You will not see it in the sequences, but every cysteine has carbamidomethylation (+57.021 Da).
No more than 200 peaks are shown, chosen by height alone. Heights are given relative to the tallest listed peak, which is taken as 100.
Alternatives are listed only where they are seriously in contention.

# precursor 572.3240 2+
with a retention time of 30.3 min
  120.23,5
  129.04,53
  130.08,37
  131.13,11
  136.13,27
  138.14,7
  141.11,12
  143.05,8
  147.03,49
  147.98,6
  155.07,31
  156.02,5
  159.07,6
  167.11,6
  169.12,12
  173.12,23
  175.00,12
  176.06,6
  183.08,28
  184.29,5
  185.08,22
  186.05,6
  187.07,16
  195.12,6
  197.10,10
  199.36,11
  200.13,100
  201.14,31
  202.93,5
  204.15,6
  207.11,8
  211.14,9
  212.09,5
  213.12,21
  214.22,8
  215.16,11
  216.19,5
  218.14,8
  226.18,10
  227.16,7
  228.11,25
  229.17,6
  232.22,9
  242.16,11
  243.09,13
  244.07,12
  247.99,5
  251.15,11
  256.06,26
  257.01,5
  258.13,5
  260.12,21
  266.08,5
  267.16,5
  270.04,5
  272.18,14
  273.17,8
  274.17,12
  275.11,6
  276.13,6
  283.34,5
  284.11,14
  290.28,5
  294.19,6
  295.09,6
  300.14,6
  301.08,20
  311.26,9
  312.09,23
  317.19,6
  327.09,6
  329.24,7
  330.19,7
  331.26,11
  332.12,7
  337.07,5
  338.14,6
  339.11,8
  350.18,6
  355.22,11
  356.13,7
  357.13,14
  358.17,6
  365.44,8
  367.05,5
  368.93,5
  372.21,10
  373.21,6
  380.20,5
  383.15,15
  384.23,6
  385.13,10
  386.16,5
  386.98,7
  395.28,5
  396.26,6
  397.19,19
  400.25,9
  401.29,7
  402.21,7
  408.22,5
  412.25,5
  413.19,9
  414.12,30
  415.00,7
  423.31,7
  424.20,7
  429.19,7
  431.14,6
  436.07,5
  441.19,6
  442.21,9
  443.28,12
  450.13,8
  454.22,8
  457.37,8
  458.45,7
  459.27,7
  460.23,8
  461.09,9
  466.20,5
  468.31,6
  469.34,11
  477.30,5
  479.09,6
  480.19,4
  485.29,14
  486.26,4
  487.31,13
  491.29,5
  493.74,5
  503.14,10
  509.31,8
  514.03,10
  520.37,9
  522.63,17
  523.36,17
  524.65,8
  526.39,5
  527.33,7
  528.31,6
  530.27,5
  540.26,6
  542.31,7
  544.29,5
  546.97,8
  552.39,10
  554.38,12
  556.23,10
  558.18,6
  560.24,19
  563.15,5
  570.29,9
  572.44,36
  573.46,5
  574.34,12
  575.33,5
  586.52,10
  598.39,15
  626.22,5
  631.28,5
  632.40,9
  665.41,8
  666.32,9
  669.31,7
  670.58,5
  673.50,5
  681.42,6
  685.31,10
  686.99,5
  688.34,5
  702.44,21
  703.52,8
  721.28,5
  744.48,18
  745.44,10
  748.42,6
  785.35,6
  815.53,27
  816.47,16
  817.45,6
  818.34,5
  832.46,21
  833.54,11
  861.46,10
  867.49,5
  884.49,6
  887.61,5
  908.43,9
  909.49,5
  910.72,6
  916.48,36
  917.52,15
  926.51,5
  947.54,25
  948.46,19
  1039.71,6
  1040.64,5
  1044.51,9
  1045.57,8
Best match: NLTLQNEIAK 99%
Modifications: none
Monoisotopic mass: 1142.6295 Da
Precursor error: +3.4 ppm
Cleavages seen: 8 of 9
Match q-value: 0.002
Order not fixed by the main ion series: N1-L2
Identified fragments:
  147.03 y1
  218.14 y2
  331.26 y3
  460.23 y4
  574.34 y5
  702.44 y6
  815.53 y7
  916.48 y8
  228.11 b2
  329.24 b3
  442.21 b4
  570.29 b5
  926.51 b8
  129.04 y1-H2O
  443.28 y4-NH3
  211.14 b2-NH3
  311.26 b3-H2O
  312.09 b3-NH3
  424.20 b4-H2O
  552.39 b5-H2O
  666.32 b6-H2O
  908.43 b8-H2O
  200.13 a2
  301.08 a3
  575.33 y5 13C
  703.52 y6 13C
  816.47 y7 13C
  917.52 y8 13C

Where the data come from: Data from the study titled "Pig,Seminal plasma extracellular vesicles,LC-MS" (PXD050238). Material from Sus scrofa domesticus was analysed. Experimental condition: strain: Yorkshire; material: seminal plasma extracellular vesicles; extract: ultracentrifugation-isolated vesicles, urea lysis, FASP trypsin digest. The peptides result from digestion with trypsin. The peptide ions were fragmented by HCD; the mass spectrometer was Orbitrap Fusion. Fragments were measured at unit resolution, so match them within 0.5 m/z.